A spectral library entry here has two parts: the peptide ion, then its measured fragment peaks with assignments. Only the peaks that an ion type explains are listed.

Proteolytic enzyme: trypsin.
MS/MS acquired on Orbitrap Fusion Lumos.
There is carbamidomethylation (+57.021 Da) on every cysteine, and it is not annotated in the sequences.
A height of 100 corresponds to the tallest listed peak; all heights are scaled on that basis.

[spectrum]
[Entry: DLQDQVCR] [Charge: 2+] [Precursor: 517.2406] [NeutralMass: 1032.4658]
# peak_mz,rel_int,annotation
158.092,7.2,y1-NH3
175.119,32.5,y1
201.124,97.5,a2
229.119,15.8,b2
318.123,8.1,y2-NH3
335.150,26.3,y2
434.218,24.3,y3
545.252,15.7,y4-NH3
562.277,45.1,y4
677.306,100.0,y5
788.337,37.2,y6-NH3
805.363,77.4,y6
Certainty: 99%

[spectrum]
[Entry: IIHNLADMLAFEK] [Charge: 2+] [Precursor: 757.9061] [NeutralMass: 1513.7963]
# peak_mz,rel_int,annotation
129.102,17.3,y1-H2O
130.086,12.7,y1-NH3
147.113,23.2,y1
199.181,23.2,a2
219.113,6.4,AF internal
228.135,6.3,NL internal
249.124,6.9,FE-CO internal
251.151,13.0,IH internal
252.110,42.8,HN internal
258.145,27.5,y2-H2O
276.156,21.4,y2
277.119,7.3,FE internal
318.113,6.5,ADM internal
346.225,13.1,b3-H2O
360.161,6.3,DML internal
364.236,51.9,b3
365.194,19.1,IHN internal
414.199,10.9,NLAD internal
423.225,41.0,y3
431.198,14.0,LADM internal
436.232,8.2,HNLA internal
450.284,6.8,a4
478.279,25.3,b4
494.262,40.3,y4
591.364,13.1,b5
607.346,14.9,y5
636.313,13.7,y11-NH3^2
662.404,7.8,b6
738.387,22.3,y6
777.425,24.8,b7
853.415,19.8,y7
891.440,6.7,b8-NH3
908.467,38.7,b8
924.452,43.3,y8
1021.549,14.7,b9
1037.537,42.0,y9
1092.590,15.8,b10
1134.555,9.9,y10-NH3
1151.576,68.9,y10
1288.642,100.0,y11
Certainty: 99%

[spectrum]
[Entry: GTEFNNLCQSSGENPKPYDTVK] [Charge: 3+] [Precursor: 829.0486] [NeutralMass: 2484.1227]
# peak_mz,rel_int,annotation
159.076,6.2,b2
198.086,3.7,QS-H2O internal
200.139,4.3,NL-CO internal
216.097,12.3,QS internal
226.155,27.9,PK internal
228.134,3.5,NL internal
229.093,12.1,NN internal
246.181,5.2,y2
262.118,10.4,FN internal
270.108,20.4,b3-H2O
288.120,6.1,b3
289.096,10.3,CQ internal
301.115,3.2,GEN internal
340.197,6.0,NPK internal
342.177,7.9,NNL internal
347.229,13.8,y3
376.151,20.0,PYD internal
462.256,7.6,y4
477.198,15.1,PYDT internal
576.265,8.4,PYDTV internal
601.294,4.5,PKPYD internal
625.317,3.7,y5
646.248,4.2,b6-NH3
702.344,7.6,y13-H2O^2
704.357,10.5,y6-H2O
722.372,100.0,y6
759.334,3.4,b7-NH3
850.466,8.1,y7
947.517,48.8,y8
1044.539,5.4,y9-NH3
1061.562,14.1,y9
1247.626,13.4,y11
1334.662,14.6,y12
1421.683,41.2,y13
1531.730,7.7,y14-H2O
1532.729,11.3,y14-NH3
1549.757,8.8,y14
1692.733,10.4,y15-NH3
1709.774,27.1,y15
Certainty: 99%

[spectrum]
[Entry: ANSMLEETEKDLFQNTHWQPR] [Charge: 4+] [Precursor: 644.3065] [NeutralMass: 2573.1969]
# peak_mz,rel_int,annotation
159.092,100.0,immonium W
175.119,19.0,y1
272.171,28.0,y2
400.230,24.9,y3
586.308,50.2,y4
616.258,27.3,b11-NH3^2
723.369,39.4,y5
938.457,39.7,y7
1066.516,32.6,y8
1213.589,40.8,y9
1441.687,17.8,y11
1569.796,19.2,y12
Certainty: 99%

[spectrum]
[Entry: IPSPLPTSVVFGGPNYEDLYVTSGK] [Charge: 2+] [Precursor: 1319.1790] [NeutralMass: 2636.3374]
# peak_mz,rel_int,annotation
167.082,17.2,PS-H2O internal
183.150,41.6,a2
185.093,30.9,PS internal
187.108,19.2,y2-NH3
199.107,24.5,PT internal
201.122,20.9,VT internal
204.134,31.4,y2
211.144,63.8,b2
212.103,18.1,PN internal
268.126,26.6,PTS-H2O internal
280.165,47.6,b3-H2O
286.139,20.0,PTS internal
291.166,38.5,y3
298.177,45.2,b3
385.207,70.4,PTSV internal
392.214,100.0,y4
395.229,90.7,b4
480.320,71.5,a5
484.273,24.8,PTSVV internal
491.281,47.0,y5
508.308,63.2,b5
521.225,23.5,YEDL internal
522.185,22.2,NYED internal
619.238,35.5,PNYED internal
654.345,66.6,y6
767.428,46.0,y7
882.457,51.9,y8
991.580,45.1,b10
1195.691,30.9,b12
1288.612,34.0,y11
1385.649,33.8,y12
1442.671,40.7,y13
1499.673,84.0,y14
1646.766,84.0,y15
1745.806,59.4,y16
Certainty: 99%